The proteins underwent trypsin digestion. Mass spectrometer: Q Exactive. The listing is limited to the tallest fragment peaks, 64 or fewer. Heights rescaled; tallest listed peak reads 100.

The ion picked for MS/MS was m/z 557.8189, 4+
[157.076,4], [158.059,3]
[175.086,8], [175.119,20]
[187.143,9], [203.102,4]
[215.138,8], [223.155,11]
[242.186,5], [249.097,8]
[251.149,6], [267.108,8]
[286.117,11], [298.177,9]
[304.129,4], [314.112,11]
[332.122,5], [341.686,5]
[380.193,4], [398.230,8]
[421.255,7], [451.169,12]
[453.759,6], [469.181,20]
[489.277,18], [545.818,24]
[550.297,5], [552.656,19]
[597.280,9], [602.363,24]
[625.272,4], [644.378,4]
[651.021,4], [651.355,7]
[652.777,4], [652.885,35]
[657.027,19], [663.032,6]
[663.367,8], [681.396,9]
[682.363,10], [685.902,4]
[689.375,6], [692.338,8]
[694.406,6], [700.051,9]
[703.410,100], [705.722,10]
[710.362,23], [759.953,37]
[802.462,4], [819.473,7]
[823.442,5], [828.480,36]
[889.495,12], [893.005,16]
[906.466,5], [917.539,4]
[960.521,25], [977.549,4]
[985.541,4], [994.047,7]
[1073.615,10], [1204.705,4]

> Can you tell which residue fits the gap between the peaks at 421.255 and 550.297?
The two peaks differ by 129.042; this matches glutamate (E), residue mass 129.043.

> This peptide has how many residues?
Its length is 18 residues.

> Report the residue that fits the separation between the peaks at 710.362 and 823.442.
The residue matching the gap of 113.080 is leucine or isoleucine (L/I), residue mass 113.084.

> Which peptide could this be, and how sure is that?
LKW[Oxidation]EHITTLIASLREFVR [high]

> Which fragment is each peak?
175.119 -> y1 | 187.143 -> int(IT-CO) | 203.102 -> int(TT) | 215.138 -> int(IT) | 223.155 -> int(HI-CO) | 242.186 -> b2 | 249.097 -> int(EH-H2O) | 251.149 -> int(HI) | 267.108 -> int(EH) | 304.129 -> int(W[Oxidation]E-CO) | 314.112 -> int(W[Oxidation]E-H2O) | 332.122 -> int(W[Oxidation]E) | 380.193 -> int(EHI) | 421.255 -> y3 | 451.169 -> int(W[Oxidation]EH-H2O) | 453.759 -> y7(2+) | 469.181 -> int(W[Oxidation]EH) | 489.277 -> y8(2+) | 545.818 -> y9(2+) | 550.297 -> y4 | 552.656 -> y14(3+) | 597.280 -> int(KW[Oxidation]EH) | 602.363 -> y10(2+) | 644.378 -> y11-NH3(2+) | 652.885 -> y11(2+) | 663.032 -> y16(3+) | 663.367 -> y16(3+) iso1 | 682.363 -> a5 | 689.375 -> y5-NH3 | 694.406 -> y12-H2O(2+) | 703.410 -> y12(2+) | 705.722 -> y17(3+) | 710.362 -> b5 | 759.953 -> y13(2+) | 802.462 -> y6-NH3 | 819.473 -> y6 | 823.442 -> b6 | 828.480 -> y14(2+) | 889.495 -> y7-NH3 | 893.005 -> y15(2+) | 960.521 -> y8-NH3 | 977.549 -> y8 | 994.047 -> y16(2+) | 1073.615 -> y9-NH3

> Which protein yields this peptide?
mitogen-activated protein kinase kinase kinase (MAP3K5, A0A8C0M897), residues 1074 to 1091.

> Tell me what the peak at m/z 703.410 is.
m/z 703.410, ion y12(2+), the last 12 residues (TTLIASLREFVR), charge 2+.

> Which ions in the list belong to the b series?
b2, b5 and b6.

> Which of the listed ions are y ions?
y1, y3, y4, y6, y7, y8, y9, y10, y11, y12, y13, y14, y15, y16 and y17.